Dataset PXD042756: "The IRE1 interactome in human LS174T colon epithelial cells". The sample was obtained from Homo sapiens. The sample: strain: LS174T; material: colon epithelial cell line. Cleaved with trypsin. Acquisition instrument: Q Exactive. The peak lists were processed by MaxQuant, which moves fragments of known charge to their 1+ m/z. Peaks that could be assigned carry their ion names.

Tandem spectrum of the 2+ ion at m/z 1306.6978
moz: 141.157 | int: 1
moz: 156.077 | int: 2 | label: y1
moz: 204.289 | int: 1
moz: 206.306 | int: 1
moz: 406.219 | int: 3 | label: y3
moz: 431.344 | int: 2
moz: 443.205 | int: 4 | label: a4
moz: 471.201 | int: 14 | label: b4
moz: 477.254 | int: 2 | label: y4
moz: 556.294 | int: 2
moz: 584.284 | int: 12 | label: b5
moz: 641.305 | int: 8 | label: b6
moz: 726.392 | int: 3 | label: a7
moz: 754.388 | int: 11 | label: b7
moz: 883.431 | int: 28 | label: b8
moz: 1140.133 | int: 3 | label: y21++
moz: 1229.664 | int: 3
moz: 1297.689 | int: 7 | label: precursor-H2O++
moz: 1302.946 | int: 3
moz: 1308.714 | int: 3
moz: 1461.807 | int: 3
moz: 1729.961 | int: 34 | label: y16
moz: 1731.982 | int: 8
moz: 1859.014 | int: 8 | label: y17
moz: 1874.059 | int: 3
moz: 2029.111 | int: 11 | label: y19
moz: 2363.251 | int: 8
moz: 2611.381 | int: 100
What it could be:
  DFAHLGLEPITLLQQTTSGLAHLH - good
Modifications: none; Formula: C118H186N32O35; Share of listed intensity explained: 51%; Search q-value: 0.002; Protein's organism: Homo sapiens; Observed mass: 2611.381 Da; Termini: one end was not made by the enzyme